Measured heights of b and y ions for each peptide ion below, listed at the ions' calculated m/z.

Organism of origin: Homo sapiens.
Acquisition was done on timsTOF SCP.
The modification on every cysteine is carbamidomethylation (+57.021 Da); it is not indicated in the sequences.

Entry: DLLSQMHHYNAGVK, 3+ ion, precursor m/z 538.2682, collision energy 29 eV
303.203  0.36 (y3)
342.202  0.55 (b3)
374.240  0.25 (y4)
394.706  0.69 (y7(2+))
463.236  0.43 (y8(2+))
488.283  0.45 (y5)
563.261  0.48 (b9(2+))
592.785  0.33 (y10(2+))
636.301  1.00 (y11(2+))
651.346  0.51 (y6)
692.843  0.38 (y12(2+))
788.405  0.04 (y7)

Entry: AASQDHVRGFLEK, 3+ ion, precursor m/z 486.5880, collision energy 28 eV
375.219  0.45 (y6(2+))
389.239  0.47 (y3)
424.753  0.95 (y7(2+))
433.217  0.62 (b8(2+))
473.199  0.35 (b5)
493.283  0.73 (y8(2+))
535.262  0.33 (b10(2+))
550.796  0.50 (y9(2+))
591.804  0.35 (b11(2+))
593.329  0.47 (y5)
614.825  0.64 (y10(2+))
658.341  1.00 (y11(2+))
693.860  0.38 (y12(2+))
749.430  0.26 (y6)
848.499  0.09 (y7)
985.558  0.46 (y8)
1100.585  0.21 (y9)

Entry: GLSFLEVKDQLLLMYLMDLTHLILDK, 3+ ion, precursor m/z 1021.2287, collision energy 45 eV
262.140  0.55 (y2)
375.224  0.26 (y3)
476.795  0.75 (y8(2+))
488.308  0.33 (y4)
518.297  0.53 (b5)
615.840  0.74 (b11(2+))
647.340  0.64 (b6)
672.382  1.00 (b12(2+))
728.924  0.60 (b13(2+))
738.451  0.64 (y6)
746.408  0.38 (b7)
839.499  0.57 (y7)

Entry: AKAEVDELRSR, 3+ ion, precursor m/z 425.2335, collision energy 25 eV
262.151  0.16 (y2)
266.172  0.16 (y4(2+))
271.176  0.01 (b3)
330.693  0.13 (y5(2+))
388.206  0.21 (y6(2+))
437.741  0.13 (y7(2+))
499.287  0.07 (b5)
502.262  0.27 (y8(2+))
531.336  0.06 (y4)
537.781  1.00 (y9(2+))
601.828  0.24 (y10(2+))
660.379  0.09 (y5)
775.406  0.14 (y6)
874.474  0.05 (y7)
1074.554  0.09 (y9)

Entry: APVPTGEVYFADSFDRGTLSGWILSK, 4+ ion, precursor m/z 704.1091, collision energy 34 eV
234.145  0.57 (y2)
460.313  0.62 (y4)
646.392  0.49 (y5)
652.330  0.66 (b7)
703.414  0.82 (y6)
740.401  0.71 (y13(2+))
751.398  0.81 (b8)
790.446  0.51 (y7)
841.431  0.79 (y15(2+))
876.949  0.57 (y16(2+))
903.530  0.36 (y8)
914.462  1.00 (b9)
950.484  0.50 (y17(2+))
1032.015  0.82 (y18(2+))
1061.530  0.88 (b10)

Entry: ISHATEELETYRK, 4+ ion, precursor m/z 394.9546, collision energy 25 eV
303.214  0.76 (y2)
338.182  0.81 (b3)
409.219  0.07 (b4)
466.277  0.51 (y3)
567.325  0.63 (y4)
620.314  0.49 (y10(2+))
639.310  0.61 (b6)
688.844  1.00 (y11(2+))
696.367  0.44 (y5)
768.352  0.71 (b7)
809.452  0.54 (y6)
881.436  0.19 (b8)

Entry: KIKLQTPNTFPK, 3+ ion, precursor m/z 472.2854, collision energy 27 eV
244.166  0.42 (y2)
352.192  0.98 (y6(2+))
391.234  0.82 (y3)
492.282  0.41 (y4)
587.335  1.00 (y10(2+))
703.377  0.54 (y6)
712.472  0.67 (b6)

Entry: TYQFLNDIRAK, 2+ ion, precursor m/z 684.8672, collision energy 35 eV
265.118  1.00 (b2)
393.177  0.72 (b3)
487.335  0.93 (y4)
540.245  0.20 (b4)
602.362  0.61 (y5)
653.329  0.60 (b5)
716.405  0.48 (y6)
829.489  0.68 (y7)
976.557  0.41 (y8)
1104.616  0.23 (y9)

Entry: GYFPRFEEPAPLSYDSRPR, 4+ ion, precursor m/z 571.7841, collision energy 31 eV
258.156  0.32 (y4(2+))
272.172  0.46 (y2)
368.160  0.41 (b3)
397.201  0.23 (y6(2+))
440.717  0.34 (y7(2+))
497.259  0.88 (y8(2+))
513.738  0.25 (b8(2+))
515.305  0.25 (y4)
545.786  1.00 (y9(2+))
562.264  0.44 (b9(2+))
581.304  0.24 (y10(2+))
621.314  0.26 (b5)
629.831  0.34 (y11(2+))
630.332  0.35 (y5)
694.352  0.31 (y12(2+))
746.367  0.18 (b13(2+))
758.873  0.29 (y13(2+))
793.395  0.20 (y6)
832.407  0.27 (y14(2+))
880.427  0.33 (y7)
897.425  0.15 (b7)
993.511  0.26 (y8)
1026.468  0.08 (b8)
1090.564  0.10 (y9)
1194.558  0.24 (b10)

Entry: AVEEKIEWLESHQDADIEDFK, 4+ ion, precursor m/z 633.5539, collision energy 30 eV
294.181  0.98 (y2)
300.155  0.46 (b3)
409.208  0.47 (y3)
429.198  0.28 (b4)
538.251  0.52 (y4)
540.746  0.42 (y9(2+))
557.293  0.11 (b5)
609.275  0.68 (y10(2+))
651.335  0.93 (y5)
652.791  0.83 (y11(2+))
670.377  0.33 (b6)
717.313  0.43 (y12(2+))
766.362  0.73 (y6)
773.855  0.51 (y13(2+))
799.420  0.17 (b7)
837.399  0.40 (y7)
847.905  0.49 (b14(2+))
866.894  1.00 (y14(2+))
931.416  0.66 (y15(2+))
940.937  0.41 (b16(2+))
952.426  0.31 (y8)
985.499  0.35 (b8)
987.958  0.91 (y16(2+))
997.479  0.20 (b17(2+))
1052.005  0.42 (y17(2+))
1080.484  0.32 (y9)
1098.583  0.35 (b9)
1217.543  0.38 (y10)
1433.618  0.15 (y12)

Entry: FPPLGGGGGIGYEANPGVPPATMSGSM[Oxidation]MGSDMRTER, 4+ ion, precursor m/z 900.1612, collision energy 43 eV
346.679  1.00 (y5(2+))
476.219  0.76 (y8(2+))
569.308  0.64 (b6)
626.330  0.40 (b7)
692.351  0.40 (y5)
740.373  0.44 (b9)
853.457  0.24 (b10)
910.478  0.51 (b11)
979.415  0.71 (y18(2+))
1057.460  0.67 (y20(2+))
1073.542  0.36 (b12)
1105.987  0.53 (y21(2+))
1273.621  0.37 (b14)

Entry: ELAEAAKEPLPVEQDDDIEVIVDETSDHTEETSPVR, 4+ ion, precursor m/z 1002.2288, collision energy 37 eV
314.171  0.57 (b3)
409.206  0.24 (y7(2+))
470.243  1.00 (b9(2+))
514.251  0.60 (b5)
526.785  0.78 (b10(2+))
575.311  0.75 (b11(2+))
624.845  0.28 (b12(2+))
629.289  0.49 (y11(2+))
689.367  0.79 (b13(2+))
713.383  0.52 (b7)
801.848  0.58 (y14(2+))
810.909  0.84 (b15(2+))
817.405  0.66 (y7)
842.425  0.34 (b8)
1052.562  0.31 (b10)
1251.062  0.83 (y22(2+))
1257.571  0.50 (y11)
1477.673  0.57 (y26(2+))

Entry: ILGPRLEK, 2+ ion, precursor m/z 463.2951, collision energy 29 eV
227.175  0.08 (b2)
284.197  0.16 (b3)
389.239  0.10 (y3)
537.351  0.13 (b5)
545.341  0.05 (y4)
642.393  0.21 (y5)
650.435  0.09 (b6)
699.415  1.00 (y6)
779.477  0.10 (b7)
812.499  0.37 (y7)